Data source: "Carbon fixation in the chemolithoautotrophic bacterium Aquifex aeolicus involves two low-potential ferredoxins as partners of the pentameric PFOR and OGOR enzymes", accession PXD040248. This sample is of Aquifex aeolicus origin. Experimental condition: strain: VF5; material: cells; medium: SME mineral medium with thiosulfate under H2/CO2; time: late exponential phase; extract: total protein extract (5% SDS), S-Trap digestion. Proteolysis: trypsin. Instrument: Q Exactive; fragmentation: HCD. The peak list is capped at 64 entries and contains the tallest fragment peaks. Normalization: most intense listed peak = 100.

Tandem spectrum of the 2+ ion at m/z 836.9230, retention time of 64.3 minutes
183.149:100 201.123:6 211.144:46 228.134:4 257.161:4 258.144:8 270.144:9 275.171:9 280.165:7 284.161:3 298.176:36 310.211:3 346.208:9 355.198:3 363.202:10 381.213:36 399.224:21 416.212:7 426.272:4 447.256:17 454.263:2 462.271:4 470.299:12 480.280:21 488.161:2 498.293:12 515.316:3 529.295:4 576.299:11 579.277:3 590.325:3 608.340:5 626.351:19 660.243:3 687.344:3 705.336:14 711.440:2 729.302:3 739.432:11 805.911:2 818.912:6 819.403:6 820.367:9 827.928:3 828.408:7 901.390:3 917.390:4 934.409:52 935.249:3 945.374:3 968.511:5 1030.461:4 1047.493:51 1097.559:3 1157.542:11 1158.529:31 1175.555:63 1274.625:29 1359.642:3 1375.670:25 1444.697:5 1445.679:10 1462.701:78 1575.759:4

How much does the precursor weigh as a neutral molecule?
The value is 1671.831 Da, the product of (m/z − 1.00728) and 2.

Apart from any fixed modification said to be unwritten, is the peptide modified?
No, there is none to report.

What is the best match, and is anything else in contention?
PISTVQINDEETAQK
Certainty: 99%
Other possibilities: n/a

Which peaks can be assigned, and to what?
y2 275.171, y3 346.208, y4 447.256, y5 576.299, y6 705.336, y7 820.367, y8 934.409, y9 1047.493, y10 1175.555, y11 1274.625, y12 1375.670, y13 1462.701, b2 211.144, b3 298.176, b4 399.224, b5 498.293, b6 626.351, b7 739.432, b9 968.511, y2-18 257.161, y2-17 258.144, y8-17 917.390, y9-17 1030.461, y10-18 1157.542, y10-17 1158.529, y10-18^2+ 579.277, y13-18 1444.697, y13-17 1445.679, b3-18 280.165, b4-18 381.213, b5-18 480.280, b6-18 608.340, a2 183.149, a5 470.299, a7 711.440, prec-17^2+ 828.408, int. IS 201.123, int. VQ 228.134, int. STVQ 416.212, int. NDEE 488.161

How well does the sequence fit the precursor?
Compared with the calculated m/z (836.9230), the error amounts to -0.1 ppm.